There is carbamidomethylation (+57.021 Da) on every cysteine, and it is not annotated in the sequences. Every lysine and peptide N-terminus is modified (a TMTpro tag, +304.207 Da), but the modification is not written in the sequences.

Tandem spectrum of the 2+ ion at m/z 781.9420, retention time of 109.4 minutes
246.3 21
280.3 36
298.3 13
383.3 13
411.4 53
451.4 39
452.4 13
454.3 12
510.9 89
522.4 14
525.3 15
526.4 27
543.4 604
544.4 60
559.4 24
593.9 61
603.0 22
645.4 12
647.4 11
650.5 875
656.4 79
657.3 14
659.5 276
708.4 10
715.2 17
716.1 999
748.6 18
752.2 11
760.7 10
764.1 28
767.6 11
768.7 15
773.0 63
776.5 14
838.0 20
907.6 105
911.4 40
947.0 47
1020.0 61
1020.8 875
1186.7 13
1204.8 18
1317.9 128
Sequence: QLTEMLPSILN, very strong
Modified residues: only the fixed ones | Molecular formula: C63[13C]7H120N14[15N]2O21S | Theoretical neutral mass: 1561.8710 Da | Error: -1.0 ppm | Intensity explained: 41% | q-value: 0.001 | Specificity: one end was not made by the enzyme | Residues the ladder does not order: Q1-M5, P7-S8, L10-N11
Peak identities: 1020.8 b6, 543.4 y5, 1317.9 b9, 907.6 b5, 656.4 y6, 773.0 parent-18(2+), 544.4 y5 isotope, 526.4 y5-17, 246.3 y2, 1204.8 b8, 657.3 y6 isotope

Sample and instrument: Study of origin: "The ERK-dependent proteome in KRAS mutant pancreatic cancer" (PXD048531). organism=Homo sapiens. Experimental condition: material: cultured cells; health: pancreatic ductal adenocarcinoma (KRAS mutant); extract: total peptides (global proteome); multiplexed conditions: SCH772984 1 uM vs vehicle (DMSO), 1 h and 24 h; fraction: 15. Peptides were generated by digestion with trypsin. The fragmentation method was CID, and the measurements were made on Orbitrap Fusion Lumos. Expect fragment mass errors of up to 0.5 m/z.